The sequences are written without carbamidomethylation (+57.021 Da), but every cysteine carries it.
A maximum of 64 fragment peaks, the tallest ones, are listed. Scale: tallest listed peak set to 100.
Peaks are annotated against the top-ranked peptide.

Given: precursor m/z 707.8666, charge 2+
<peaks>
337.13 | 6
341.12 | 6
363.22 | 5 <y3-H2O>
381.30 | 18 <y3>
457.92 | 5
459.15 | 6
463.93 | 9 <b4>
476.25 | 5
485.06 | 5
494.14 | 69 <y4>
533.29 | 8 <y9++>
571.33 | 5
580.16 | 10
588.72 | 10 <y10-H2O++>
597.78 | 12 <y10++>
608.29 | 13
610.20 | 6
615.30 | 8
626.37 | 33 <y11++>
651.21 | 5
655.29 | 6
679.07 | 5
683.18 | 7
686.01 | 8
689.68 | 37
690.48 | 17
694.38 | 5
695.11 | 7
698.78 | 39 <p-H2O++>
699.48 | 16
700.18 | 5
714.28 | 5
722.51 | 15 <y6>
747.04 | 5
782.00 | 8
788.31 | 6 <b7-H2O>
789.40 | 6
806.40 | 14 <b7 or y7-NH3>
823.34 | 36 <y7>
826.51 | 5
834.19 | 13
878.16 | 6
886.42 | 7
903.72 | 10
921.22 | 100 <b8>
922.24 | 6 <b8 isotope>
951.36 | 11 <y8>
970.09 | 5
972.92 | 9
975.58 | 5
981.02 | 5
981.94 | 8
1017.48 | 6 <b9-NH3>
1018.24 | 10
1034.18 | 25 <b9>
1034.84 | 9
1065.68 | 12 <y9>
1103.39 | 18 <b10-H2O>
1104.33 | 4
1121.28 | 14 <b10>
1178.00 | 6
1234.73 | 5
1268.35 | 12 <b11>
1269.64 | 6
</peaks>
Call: YGENKTLDISFK
Reliability: 99%
Modifications: none
Formula: C64H99N15O21
Theoretical neutral mass: 1413.7140 Da
Precursor mass error: +3.3 ppm
Explained intensity: 59%
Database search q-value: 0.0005
Taxon: Trichococcus patagoniensis
Residues whose order the peaks leave open: L7-D8

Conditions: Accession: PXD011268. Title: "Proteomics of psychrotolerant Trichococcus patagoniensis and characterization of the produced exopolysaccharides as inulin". Material from Trichococcus patagoniensis was analysed. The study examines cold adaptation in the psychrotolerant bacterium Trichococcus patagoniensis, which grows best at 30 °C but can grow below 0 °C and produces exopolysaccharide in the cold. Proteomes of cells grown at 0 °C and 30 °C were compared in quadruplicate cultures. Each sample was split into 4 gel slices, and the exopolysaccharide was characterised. The proteins had been digested by trypsin. Peptides were fragmented with CID and the spectra were recorded on LTQ Orbitrap. The fragment scans are low resolution (about ±0.5 m/z).